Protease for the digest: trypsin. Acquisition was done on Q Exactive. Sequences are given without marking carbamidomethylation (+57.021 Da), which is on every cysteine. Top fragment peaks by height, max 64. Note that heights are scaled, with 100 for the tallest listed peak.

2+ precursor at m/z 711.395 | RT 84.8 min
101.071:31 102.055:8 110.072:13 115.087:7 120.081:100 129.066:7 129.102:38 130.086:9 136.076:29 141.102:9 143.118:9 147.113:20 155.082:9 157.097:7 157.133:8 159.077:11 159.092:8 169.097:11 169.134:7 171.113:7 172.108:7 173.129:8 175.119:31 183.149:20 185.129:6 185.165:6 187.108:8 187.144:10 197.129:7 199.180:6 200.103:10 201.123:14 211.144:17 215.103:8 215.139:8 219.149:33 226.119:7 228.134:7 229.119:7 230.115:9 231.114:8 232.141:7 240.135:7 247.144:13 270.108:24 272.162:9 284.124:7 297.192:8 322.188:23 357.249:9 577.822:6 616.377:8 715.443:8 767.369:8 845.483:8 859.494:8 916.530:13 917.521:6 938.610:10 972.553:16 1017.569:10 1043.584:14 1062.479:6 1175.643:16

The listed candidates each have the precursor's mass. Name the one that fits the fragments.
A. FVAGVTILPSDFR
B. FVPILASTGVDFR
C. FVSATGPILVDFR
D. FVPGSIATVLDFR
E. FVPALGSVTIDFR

Candidate C: FVSATGPILVDFR. b and y ion matches: 4 for A, 4 for B, 6 for C, 4 for D and 4 for E.

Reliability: very strong
Fragment matches: 175.119 -> y1 | 322.188 -> y2 | 916.530 -> y8 | 1017.569 -> y9 | 1175.643 -> y11 | 247.144 -> b2 | 219.149 -> a2 | 230.115 -> int. ATG | 120.081 -> immonium F